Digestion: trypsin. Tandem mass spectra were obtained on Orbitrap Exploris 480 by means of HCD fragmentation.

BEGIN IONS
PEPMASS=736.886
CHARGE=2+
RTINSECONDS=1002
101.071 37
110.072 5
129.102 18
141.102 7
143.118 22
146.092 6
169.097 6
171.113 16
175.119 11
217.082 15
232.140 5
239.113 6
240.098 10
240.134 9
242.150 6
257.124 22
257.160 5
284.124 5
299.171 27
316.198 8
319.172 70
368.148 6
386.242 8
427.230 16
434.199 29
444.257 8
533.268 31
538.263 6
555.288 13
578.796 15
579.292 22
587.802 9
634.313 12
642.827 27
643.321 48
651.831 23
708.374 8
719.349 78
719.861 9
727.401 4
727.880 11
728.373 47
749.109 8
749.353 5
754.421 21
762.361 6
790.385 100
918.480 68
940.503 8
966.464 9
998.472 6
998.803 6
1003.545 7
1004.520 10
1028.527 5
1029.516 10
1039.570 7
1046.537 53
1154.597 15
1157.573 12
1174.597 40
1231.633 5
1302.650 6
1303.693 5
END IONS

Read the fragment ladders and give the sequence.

A precursor at m/z 736.886 with charge 2+ means a neutral mass of 1471.757 Da.

y ladder, read from the C-terminal end, beginning with water plus a proton (19.018):
y1 175.119: +156.101 = R
y2 232.140: +57.021 = G
y3 319.172: +87.032 = S
y4 434.199: +115.027 = D
y5 533.268: +99.069 = V
y6 719.349: +186.081 = W
y7 790.385: +71.036 = A
y8 918.480: +128.095 = K
y9 1046.537: +128.057 = Q
y10 1174.597: +128.060 = Q
y11 1302.650: +128.053 = Q
From: last y ion; to: whole peptide (MH+); difference: 170.11 = a gap, perhaps A + V, or G + L/I

From a start of one proton (1.007), the b ions read from the N-terminal end:
b2 171.113: +170.106 = a gap, perhaps A + V, or G + L/I
b3 299.171: +128.058 = Q
b4 427.230: +128.059 = Q
b5 555.288: +128.058 = Q
b7 754.421: +199.133 = a gap, perhaps A + K
b8 940.503: +186.082 = W
b9 1039.570: +99.067 = V
b10 1154.597: +115.027 = D
Remaining mass between the last b ion and MH+ - H2O: 300.16 = a gap that this step does not resolve

These steps get as far as (170.106 Da)QQQKAWVDSGR, leaving the gaps open.

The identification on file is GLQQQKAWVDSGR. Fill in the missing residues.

170.106 = GL (calculated 170.106)
Calculated mass 1471.753 Da; observed 1471.757 Da.

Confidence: 0.99
Explained peaks: 175.119 (y1); 232.140 (y2); 319.172 (y3); 434.199 (y4); 533.268 (y5); 719.349 (y6); 790.385 (y7); 918.480 (y8); 1046.537 (y9); 1174.597 (y10); 587.802 (y10^2+); 1302.650 (y11); 651.831 (y11^2+); 708.374 (y12^2+); 171.113 (b2); 299.171 (b3); 427.230 (b4); 555.288 (b5); 754.421 (b7); 940.503 (b8); 1039.570 (b9); 1154.597 (b10); 1028.527 (y9-18); 1029.516 (y9-17); 1157.573 (y10-17); 578.796 (y10-18^2+); 579.292 (y10-17^2+); 642.827 (y11-18^2+); 643.321 (y11-17^2+); 538.263 (b5-17); 143.118 (a2); 727.880 (parent-18^2+); 728.373 (parent-17^2+); 242.150 (int. LQ); 257.124 (int. QQ); 257.160 (int. QK); 101.071 (Q immonium)